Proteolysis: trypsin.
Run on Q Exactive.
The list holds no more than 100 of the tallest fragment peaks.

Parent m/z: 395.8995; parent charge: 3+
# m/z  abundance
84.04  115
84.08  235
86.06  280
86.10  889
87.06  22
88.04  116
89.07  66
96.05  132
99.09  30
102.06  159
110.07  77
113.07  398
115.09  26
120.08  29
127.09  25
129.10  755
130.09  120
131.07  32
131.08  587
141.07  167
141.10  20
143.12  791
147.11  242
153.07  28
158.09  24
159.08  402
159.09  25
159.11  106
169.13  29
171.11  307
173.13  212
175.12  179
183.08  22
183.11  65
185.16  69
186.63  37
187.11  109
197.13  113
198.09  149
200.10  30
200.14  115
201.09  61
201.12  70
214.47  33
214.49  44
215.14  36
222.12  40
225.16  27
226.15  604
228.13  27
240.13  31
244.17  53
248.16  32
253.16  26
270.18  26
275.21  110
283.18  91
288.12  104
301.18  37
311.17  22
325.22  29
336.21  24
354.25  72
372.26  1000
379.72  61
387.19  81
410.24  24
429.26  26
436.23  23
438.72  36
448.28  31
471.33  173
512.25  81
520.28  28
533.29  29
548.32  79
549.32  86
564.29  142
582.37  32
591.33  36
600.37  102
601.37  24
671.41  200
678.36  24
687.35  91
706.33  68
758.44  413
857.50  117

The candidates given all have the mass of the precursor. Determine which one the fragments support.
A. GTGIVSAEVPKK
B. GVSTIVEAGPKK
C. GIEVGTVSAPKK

A, that is, GTGIVSAEVPKK.

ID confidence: 99%
Fragment ions:
y(1)+: 147.11
y(2)+: 275.21
y(3)+: 372.26
y(3)++: 186.63
y(4)+: 471.33
y(5)+: 600.37
y(6)+: 671.41
y(6)++: 336.21
y(7)+: 758.44
y(7)++: 379.72
y(8)+: 857.50
y(8)++: 429.26
b(2)+: 159.08
y(1)-H2O+: 129.10
y(1)-NH3+: 130.09
y(3)-H2O+: 354.25
y(5)-H2O+: 582.37
b(2)-H2O+: 141.07
b(3)-H2O+: 198.09
b(4)-H2O+: 311.17
b(5)-H2O+: 410.24
a(2)+: 131.08
int GI-CO: 143.12
int VS-CO: 159.11
int VP-CO: 169.13
int GI: 171.11
int AE-H2O: 183.08
int VS: 187.11
int VP: 197.13
int AE: 201.09
int PK: 226.15
int GIV: 270.18
int SAE: 288.12
int VPK: 325.22
int VSAE: 387.19
immonium E-H2O: 84.04
immonium K-NH3: 84.08
immonium L/I: 86.10
immonium E: 102.06